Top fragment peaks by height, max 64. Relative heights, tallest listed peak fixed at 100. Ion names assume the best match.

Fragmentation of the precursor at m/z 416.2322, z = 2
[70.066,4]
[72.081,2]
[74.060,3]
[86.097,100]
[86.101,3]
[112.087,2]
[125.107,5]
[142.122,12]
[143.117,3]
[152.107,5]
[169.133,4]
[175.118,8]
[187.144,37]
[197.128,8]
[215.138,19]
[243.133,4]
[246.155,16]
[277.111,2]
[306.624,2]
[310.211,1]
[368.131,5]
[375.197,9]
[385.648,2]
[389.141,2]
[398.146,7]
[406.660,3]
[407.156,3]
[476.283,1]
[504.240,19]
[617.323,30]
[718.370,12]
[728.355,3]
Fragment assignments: 74.060 is immonium T | 86.097 is immonium L/I | 112.087 is immonium R-NH3 | 175.118 is y1 | 187.144 is a2 | 197.128 is b2-H2O | 215.138 is b2 | 243.133 is internal-LE | 246.155 is y2 | 310.211 is b3-H2O | 375.197 is y3 | 504.240 is y4 | 617.323 is y5 | 718.370 is y6
Interpretation: LTLEEAR, probability 0.99
Modified residues: none
Calculated mass: 830.4498 Da
Intensity explained: 80%
Bond coverage: 6 of 6
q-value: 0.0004
Protein match: Brevican core protein (BCAN, Q96GW7)
Protein positions: 268-274

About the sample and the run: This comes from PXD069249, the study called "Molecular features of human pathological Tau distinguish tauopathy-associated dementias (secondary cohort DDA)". Material from Homo sapiens was analysed. Sample details: material: brain tissue, Brodmann area 39; extract: sarkosyl-insoluble fraction; clinical group: Pick's disease. The proteins were cleaved with trypsin. Instrument: Q Exactive HF, HCD.